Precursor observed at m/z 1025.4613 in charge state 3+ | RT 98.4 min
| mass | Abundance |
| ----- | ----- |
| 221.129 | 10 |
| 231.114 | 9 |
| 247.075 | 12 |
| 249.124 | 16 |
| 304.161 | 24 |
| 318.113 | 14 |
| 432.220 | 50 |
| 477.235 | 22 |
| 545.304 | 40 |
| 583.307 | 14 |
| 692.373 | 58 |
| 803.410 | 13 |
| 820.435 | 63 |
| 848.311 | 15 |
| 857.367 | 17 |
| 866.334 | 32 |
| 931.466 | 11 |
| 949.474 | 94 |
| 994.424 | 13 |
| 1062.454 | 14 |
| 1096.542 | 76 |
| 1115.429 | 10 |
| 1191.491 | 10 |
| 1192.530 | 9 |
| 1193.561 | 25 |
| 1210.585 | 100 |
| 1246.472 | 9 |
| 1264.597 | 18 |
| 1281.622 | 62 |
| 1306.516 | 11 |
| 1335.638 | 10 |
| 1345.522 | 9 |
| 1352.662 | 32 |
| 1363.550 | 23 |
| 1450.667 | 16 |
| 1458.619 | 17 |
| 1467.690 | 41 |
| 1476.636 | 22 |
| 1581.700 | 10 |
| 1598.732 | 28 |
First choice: FTLDC[Trioxidation]THPVEDGIMDAANFEQFLQER
Posterior probability: 0.85
Could also be: something else - 0.15
PTMs: trioxidation on C5 | Monoisotopic mass: 3073.3434 Da | Bond coverage: 19 of 25 | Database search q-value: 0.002 | From protein: Large ribosomal subunit protein eL22 (RPL22, P35268) | Observed mass: 3073.362 Da | Order taken from the database: F1-T2, L3-D4, C5-H7, P8-V9, E25-R26
Peak identities:
* 221.129 = a2
* 231.114 = b2-H2O
* 247.075 = internal MD
* 249.124 = b2
* 304.161 = y2
* 318.113 = internal MDA
* 432.220 = y3
* 477.235 = b4
* 545.304 = y4
* 692.373 = y5
* 803.410 = y6-NH3
* 820.435 = y6
* 866.334 = b7
* 931.466 = y7-H2O
* 949.474 = y7
* 1062.454 = b9
* 1096.542 = y8
* 1191.491 = b10
* 1193.561 = y9-NH3
* 1210.585 = y9
* 1264.597 = y10-NH3
* 1281.622 = y10
* 1306.516 = b11
* 1335.638 = y11-NH3
* 1352.662 = y11
* 1363.550 = b12
* 1450.667 = y12-NH3
* 1458.619 = b13-H2O
* 1467.690 = y12
* 1476.636 = b13
* 1581.700 = y13-NH3
* 1598.732 = y13

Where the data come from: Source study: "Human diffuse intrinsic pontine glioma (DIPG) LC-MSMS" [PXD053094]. Biological source: Homo sapiens. Cleaved with trypsin. MS2 spectra: HCD, acquired on Q Exactive HF.